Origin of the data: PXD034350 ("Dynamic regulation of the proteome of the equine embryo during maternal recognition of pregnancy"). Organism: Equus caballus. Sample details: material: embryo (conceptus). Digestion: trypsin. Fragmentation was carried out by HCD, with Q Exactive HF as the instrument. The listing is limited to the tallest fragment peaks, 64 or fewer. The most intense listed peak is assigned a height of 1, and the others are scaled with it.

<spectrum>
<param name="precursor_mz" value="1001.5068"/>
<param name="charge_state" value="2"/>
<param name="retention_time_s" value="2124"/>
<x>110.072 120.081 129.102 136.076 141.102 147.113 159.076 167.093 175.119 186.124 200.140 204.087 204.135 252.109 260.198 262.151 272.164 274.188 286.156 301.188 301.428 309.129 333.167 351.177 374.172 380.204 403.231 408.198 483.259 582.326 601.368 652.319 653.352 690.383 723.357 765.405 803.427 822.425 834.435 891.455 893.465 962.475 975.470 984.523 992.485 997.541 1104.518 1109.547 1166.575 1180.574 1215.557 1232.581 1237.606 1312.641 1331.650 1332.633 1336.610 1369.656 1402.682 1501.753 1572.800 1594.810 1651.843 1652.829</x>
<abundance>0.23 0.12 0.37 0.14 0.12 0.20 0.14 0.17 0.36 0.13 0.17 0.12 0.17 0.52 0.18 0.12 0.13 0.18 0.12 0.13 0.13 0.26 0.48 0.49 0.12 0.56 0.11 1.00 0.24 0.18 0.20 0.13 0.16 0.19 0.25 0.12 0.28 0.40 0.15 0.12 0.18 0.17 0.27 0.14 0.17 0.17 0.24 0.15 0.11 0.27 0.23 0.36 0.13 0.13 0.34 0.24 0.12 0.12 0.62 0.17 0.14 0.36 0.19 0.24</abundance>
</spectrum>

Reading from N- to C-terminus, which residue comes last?
Arginine [R].

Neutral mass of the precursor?
From (m/z − 1.00728) × 2 we get 2000.999 Da.

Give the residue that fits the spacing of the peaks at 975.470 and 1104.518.
Here the gap is 129.048, a match for glutamate (E) with its residue mass of 129.043.

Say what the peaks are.
y13 = 1402.68, y1 = 175.12, y11 = 1232.58, y12 = 1331.65, y7 = 803.43, y9 = 975.47, y10 = 1104.52, b6-H2O = 483.26, y11-NH3 = 1215.56, y5 = 601.37, b7-H2O = 582.33, y2 = 274.19, y14 = 1501.75, y15 = 1572.80, b2 = 159.08, y3 = 403.23

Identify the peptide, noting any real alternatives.
GTGLTAVAVQEGDSDVVEVR
Confidence in the match: firm
Alternatives: nothing close

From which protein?
Sushi domain containing 2 (SUSD2, F6QE14), residues 531 to 550.